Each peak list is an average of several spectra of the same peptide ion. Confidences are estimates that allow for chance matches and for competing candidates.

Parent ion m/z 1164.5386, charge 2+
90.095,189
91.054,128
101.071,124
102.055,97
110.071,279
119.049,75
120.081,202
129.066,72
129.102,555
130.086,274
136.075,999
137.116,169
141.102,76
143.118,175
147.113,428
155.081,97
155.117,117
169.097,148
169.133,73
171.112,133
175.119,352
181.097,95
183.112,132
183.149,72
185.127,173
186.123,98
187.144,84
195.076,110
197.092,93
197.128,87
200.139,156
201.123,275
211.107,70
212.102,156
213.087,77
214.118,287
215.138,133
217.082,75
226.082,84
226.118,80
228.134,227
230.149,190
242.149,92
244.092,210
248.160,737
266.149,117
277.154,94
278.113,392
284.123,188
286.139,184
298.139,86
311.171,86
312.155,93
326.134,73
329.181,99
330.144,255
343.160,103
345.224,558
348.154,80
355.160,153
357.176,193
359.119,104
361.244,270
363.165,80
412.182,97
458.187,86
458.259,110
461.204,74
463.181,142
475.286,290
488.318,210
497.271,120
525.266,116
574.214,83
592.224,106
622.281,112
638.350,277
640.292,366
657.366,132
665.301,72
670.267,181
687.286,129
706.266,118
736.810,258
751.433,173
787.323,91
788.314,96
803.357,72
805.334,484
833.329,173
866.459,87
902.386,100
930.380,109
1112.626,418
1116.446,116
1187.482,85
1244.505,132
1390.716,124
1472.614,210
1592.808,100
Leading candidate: VNEDEMY[Carbamidomethyl]PGEAGIDIYNLTK (prob. 0.99)
Modified residues: carbamidomethylation on Y7
Molecular formula: C101H154N24O37S
Calculated monoisotopic mass: 2327.0627 Da
Share of listed intensity explained: 38%
Bond coverage: 11 of 19
Source protein: DNA-directed RNA polymerase subunit beta (rpoB, P0A8V2)
Order not shown by the fragments: V1-N2, E5-Y7, P8-I13
Explained peaks:
* 102.055 = imm(E)
* 129.102 = y1-18
* 130.086 = y1-17
* 136.075 = imm(Y)
* 147.113 = y1
* 186.123 = a2
* 197.092 = b2-17
* 214.118 = b2
* 230.149 = y2-18
* 242.149 = int AGI
* 248.160 = y2
* 284.123 = int PGE
* 286.139 = int GID
* 311.171 = int NLT-18
* 326.134 = b3-17
* 329.181 = int NLT
* 343.160 = b3
* 355.160 = int PGEA
* 357.176 = int AGID
* 359.119 = int NED
* 361.244 = y3
* 412.182 = int PGEAG
* 458.187 = b4
* 458.259 = y4-17
* 475.286 = y4
* 525.266 = int PGEAGI
* 638.350 = y5
* 751.433 = y6
* 866.459 = y7
* 1390.716 = y13

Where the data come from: Sample origin: Escherichia coli. Fragmentation was carried out by HCD.